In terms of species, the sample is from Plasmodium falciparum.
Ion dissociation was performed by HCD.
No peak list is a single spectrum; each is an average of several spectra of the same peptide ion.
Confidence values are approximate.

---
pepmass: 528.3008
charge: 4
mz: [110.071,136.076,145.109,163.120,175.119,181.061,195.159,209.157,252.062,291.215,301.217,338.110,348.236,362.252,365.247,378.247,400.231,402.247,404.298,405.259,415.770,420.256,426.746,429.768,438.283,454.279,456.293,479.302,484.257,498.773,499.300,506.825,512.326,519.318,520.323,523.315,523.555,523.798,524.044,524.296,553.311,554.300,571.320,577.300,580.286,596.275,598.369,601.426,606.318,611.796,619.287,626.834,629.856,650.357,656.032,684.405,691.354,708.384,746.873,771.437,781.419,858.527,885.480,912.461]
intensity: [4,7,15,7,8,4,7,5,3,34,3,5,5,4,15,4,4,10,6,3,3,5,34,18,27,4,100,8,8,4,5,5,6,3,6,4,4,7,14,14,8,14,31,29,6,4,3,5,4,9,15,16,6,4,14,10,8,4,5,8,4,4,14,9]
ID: [iTRAQ4plex]-K[iTRAQ4plex]IAQEVWDK[iTRAQ4plex]C[Carbamidomethyl]EK[iTRAQ4plex]
Reliability: 0.99
Not ruled out: none
Modified residues: an iTRAQ 4-plex tag on the N-terminus, an iTRAQ 4-plex tag on K1, an iTRAQ 4-plex tag on K9, carbamidomethylation on C10 and an iTRAQ 4-plex tag on K12
Molecular formula: C83[13C]12H156N22[15N]4O25S
Order taken from the database: I2-A3
Fragment matches:
145.11 → whole tag
209.16 → b1^2
291.22 → y1
301.22 → b3^2
365.25 → b4^2
402.25 → y2-H2O
420.26 → y2
426.75 → y4^2
429.77 → b5^2
479.30 → b6^2
484.26 → y5^2
523.80 → precursor-H2O^4
524.04 → precursor-NH3^4
524.30 → precursor-NH3^4 isotope
577.30 → y6^2
580.29 → y3
601.43 → b3
626.83 → y7^2
629.86 → b8^2
691.35 → y8^2
746.87 → y9-NH3^2
858.53 → b5